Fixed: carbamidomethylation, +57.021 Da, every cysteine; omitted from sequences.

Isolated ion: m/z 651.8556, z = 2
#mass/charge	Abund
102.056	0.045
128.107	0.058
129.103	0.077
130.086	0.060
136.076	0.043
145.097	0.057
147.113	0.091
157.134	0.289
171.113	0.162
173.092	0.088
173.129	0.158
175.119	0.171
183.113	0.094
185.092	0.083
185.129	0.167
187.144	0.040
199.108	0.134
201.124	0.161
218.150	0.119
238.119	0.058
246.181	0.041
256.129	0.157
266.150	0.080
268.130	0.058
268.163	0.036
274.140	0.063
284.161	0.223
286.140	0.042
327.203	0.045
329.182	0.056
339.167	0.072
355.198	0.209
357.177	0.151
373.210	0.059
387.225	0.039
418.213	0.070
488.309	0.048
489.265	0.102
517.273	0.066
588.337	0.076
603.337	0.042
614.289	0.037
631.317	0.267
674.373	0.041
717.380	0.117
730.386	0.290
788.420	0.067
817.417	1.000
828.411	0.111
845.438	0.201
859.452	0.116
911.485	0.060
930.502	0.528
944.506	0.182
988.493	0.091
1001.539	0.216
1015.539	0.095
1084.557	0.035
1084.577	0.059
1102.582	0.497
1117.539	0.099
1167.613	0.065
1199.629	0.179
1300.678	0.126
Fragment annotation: 175.119 is y1+, 517.273 is y4+, 631.317 is y5+, 730.386 is y6+, 817.417 is y7+, 930.502 is y8+, 1001.539 is y9+, 1102.582 is y10+, 201.124 is b2+, 373.210 is b4+, 614.289 is y5-NH3+, 1084.577 is y10-H2O+, 183.113 is b2-H2O+, 284.161 is b3-H2O+, 355.198 is b4-H2O+, 173.129 is a2+, 145.097 is int. TA-CO, 157.134 is int. AL-CO, 173.092 is int. TA, 185.129 is int. AL, 256.129 is int. TTA-H2O, 274.140 is int. TTA, 387.225 is int. TTAL
Possible identities:
* VTTALSVNVQDR (confident)
PTMs: none; Error: +2.1 ppm; Share of listed intensity explained: 58%; Bonds covered: 8 of 11; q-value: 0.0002; Organism: Trypanosoma brucei; Precursor neutral mass: 1301.697 Da; Stretches of unproven order: V1-T2, V9-D11

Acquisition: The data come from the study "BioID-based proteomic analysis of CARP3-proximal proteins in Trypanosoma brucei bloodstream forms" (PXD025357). Species of origin: Trypanosoma brucei. The sample: material: cells; time: bloodstream form. The protease used was trypsin. The mass spectrometer was Q Exactive. Note that fragments of known charge are reported as if singly charged.